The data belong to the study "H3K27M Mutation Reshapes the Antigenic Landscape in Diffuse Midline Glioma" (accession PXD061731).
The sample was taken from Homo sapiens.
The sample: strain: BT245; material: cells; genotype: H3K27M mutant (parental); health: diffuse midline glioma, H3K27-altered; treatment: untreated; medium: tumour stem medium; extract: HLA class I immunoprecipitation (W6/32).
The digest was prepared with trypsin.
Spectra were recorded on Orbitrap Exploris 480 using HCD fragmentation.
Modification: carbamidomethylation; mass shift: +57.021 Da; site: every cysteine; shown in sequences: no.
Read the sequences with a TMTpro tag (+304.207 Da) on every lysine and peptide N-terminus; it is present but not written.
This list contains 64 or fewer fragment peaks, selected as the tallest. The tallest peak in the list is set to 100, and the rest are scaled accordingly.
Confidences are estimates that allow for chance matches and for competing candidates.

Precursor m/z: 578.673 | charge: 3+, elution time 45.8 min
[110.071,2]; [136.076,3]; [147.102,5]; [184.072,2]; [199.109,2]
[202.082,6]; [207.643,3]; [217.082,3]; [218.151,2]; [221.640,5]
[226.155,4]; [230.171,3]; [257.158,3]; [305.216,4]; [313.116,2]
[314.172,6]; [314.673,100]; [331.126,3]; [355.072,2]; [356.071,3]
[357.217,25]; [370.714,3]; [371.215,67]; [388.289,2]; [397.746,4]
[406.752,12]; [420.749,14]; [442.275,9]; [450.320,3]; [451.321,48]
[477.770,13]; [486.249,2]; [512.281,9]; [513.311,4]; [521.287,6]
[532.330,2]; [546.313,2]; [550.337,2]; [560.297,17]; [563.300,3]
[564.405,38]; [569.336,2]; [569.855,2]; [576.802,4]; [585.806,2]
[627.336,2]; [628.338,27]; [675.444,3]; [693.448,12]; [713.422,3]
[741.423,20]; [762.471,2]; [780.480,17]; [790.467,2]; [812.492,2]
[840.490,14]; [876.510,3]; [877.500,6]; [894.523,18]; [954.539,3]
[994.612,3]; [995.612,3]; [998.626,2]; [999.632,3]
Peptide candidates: {"HADLVNSELK": 0.99}
Modified residues: only the fixed ones
Formula: C64[13C]14H130N16[15N]4O23
Intensity explained: 79%
Bonds covered: 9 of 9
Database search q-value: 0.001
Protein: Nebulin (NEB, P20929)
Residues: 6186-6195
Organism: Homo sapiens
Order not fixed by the main ion series: none
Peaks accounted for: y1 (451.321) | y2 (564.405) | y3 (693.448) | y4 (780.480) | y5 (894.523) | b1 (442.275) | b1++ (221.640) | b2 (513.311) | b2++ (257.158) | b3 (628.338) | b3++ (314.673) | b4 (741.423) | b4++ (371.215) | b5 (840.490) | b5++ (420.749) | b6 (954.539) | b6++ (477.770) | b7++ (521.287) | b8++ (585.806) | y3-H2O (675.444) | y4-H2O (762.471) | y5-H2O (876.510) | y5-NH3 (877.500) | b7-H2O++ (512.281) | b8-H2O++ (576.802) | a4 (713.422) | a5 (812.492) | internal NS-H2O (184.072) | internal NS (202.082) | internal SE (217.082) | internal NSE-H2O (313.116) | internal NSE (331.126) | H immonium (110.071) | intact tag (305.216)